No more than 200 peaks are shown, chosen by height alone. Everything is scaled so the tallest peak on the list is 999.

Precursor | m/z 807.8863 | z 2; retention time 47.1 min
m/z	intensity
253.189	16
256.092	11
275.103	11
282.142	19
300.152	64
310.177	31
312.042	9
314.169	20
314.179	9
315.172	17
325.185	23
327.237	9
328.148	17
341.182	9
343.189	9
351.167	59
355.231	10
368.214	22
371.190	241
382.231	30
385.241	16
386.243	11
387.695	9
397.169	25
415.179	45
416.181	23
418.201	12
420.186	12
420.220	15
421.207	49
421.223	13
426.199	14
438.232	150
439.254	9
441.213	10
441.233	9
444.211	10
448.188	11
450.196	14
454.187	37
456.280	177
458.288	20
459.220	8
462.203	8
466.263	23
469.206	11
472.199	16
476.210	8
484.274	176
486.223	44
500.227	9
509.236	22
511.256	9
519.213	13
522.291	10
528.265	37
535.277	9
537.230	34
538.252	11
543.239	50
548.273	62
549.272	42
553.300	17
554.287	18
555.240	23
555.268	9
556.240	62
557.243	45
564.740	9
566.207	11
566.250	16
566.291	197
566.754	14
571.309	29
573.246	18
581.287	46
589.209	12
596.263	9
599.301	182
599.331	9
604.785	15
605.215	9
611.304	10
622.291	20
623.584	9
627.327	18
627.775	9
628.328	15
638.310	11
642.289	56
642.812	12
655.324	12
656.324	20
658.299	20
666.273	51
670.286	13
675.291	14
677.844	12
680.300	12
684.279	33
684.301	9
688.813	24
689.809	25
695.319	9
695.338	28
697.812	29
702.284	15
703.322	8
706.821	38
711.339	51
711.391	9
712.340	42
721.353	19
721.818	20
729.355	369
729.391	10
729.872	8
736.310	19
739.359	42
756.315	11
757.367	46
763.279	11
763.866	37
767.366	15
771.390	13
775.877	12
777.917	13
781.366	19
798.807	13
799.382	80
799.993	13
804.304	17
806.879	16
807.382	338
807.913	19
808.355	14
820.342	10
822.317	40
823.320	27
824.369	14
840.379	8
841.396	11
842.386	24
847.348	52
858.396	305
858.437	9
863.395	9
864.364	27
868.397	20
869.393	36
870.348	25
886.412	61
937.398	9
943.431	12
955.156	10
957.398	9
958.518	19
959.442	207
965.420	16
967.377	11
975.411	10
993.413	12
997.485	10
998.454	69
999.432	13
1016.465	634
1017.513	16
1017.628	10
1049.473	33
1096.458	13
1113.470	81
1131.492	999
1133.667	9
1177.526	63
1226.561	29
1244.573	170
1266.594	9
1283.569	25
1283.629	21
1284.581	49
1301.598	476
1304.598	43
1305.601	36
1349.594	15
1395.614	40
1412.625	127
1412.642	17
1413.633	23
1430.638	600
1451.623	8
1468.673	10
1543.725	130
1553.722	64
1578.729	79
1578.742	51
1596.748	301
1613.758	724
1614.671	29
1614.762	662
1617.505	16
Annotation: 282.142 int LEG-H2O; 300.152 int LEG; 310.177 y(2); 314.169 b(3); 371.190 b(4); 415.179 int EGLD; 416.181 int EGLD 13C; 420.186 int YQQ; 420.220 y(3)-H2O; 421.207 y(3)-NH3; 438.232 y(3); 456.280 a(5); 466.263 b(5)-H2O; 484.274 b(5); 500.227 y(8)-NH3^2; 566.250 y(9)^2; 566.291 y(4); 566.754 y(9)^2 13C; 571.309 a(6); 581.287 b(6)-H2O; 599.301 b(6); 628.328 a(7); 638.310 b(7)-H2O; 656.324 b(7); 706.821 y(12)-H2O^2; 729.355 y(5); 739.359 b(8)-H2O; 757.367 b(8); 840.379 y(6)-H2O; 858.396 y(6); 868.397 b(9)-H2O; 886.412 b(9); 959.442 y(7); 998.454 y(8)-H2O; 999.432 y(8)-NH3; 1016.465 y(8); 1049.473 b(10); 1113.470 y(9)-H2O; 1131.492 y(9); 1177.526 b(11); 1226.561 y(10)-H2O; 1244.573 y(10); 1301.598 y(11); 1412.625 y(12)-H2O; 1413.633 y(12)-H2O 13C; 1430.638 y(12); 1451.623 b(13)-NH3; 1543.725 y(13); 1614.762 parent
Top candidate: ALEGLDGTEYQQYK (confidence 99%)
Error: +0.5 ppm
Matched intensity: 61%
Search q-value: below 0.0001

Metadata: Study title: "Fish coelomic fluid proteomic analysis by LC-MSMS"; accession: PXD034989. The peptides result from digestion with trypsin. The measurements were made on timsTOF Pro.